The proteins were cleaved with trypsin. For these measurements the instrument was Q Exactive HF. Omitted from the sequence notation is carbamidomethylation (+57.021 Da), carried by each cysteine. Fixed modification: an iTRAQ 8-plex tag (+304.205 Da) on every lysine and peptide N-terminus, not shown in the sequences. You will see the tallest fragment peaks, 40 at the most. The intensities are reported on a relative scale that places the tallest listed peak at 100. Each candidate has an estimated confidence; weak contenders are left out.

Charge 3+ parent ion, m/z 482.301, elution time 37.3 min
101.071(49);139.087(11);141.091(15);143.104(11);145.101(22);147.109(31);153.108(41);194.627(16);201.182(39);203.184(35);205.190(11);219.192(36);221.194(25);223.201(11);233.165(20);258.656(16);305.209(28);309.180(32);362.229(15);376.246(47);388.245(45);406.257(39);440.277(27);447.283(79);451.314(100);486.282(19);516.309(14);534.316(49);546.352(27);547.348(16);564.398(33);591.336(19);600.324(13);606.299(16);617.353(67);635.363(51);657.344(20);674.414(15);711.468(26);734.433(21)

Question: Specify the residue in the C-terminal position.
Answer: Lysine, written K.

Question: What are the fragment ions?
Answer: y1 +K 451.314; y2 +L 564.398; y3 +F 711.468; b1 +T 406.257; b2 +Q 534.316; b3 +T 635.363; b4 +V 734.433; y5-H2O^2 447.283; b2-H2O 516.309; b3-H2O 617.353; Q immonium 101.071; whole tag 305.209

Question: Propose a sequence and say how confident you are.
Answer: TQTVFLK
Probability correct: 99%

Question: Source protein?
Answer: C2 domain-containing protein (A0A8C2SFQ5), residues 793 to 799; it is shared, with other genes numbering 6.

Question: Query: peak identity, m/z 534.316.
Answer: The signal at m/z 534.316 corresponds to b2, namely the first 2 residues (TQ), charge 1+.

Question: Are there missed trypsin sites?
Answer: The peptide contains none.

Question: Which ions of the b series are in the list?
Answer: b1, b2, b3 and b4.